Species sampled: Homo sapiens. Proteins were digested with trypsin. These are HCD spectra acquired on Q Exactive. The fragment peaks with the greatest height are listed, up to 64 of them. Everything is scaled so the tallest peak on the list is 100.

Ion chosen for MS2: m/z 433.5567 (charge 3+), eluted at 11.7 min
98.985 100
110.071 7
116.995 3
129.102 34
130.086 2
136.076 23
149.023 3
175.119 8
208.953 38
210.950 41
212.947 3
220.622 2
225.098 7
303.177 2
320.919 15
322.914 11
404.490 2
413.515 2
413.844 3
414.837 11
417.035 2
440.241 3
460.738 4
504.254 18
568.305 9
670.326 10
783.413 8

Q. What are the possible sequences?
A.
* YKSHLTEHQR (prob. 99%)

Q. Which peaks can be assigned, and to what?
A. imm Y (136.076), y8 2+ (504.254), y5 (670.326), y9 2+ (568.305), y6 (783.413), y1 (175.119), imm H (110.071), y7 2+ (460.738), y3 (440.241), y3 2+ (220.622), y2 (303.177)

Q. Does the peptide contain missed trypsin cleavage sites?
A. Number missed: 1, directly after K2.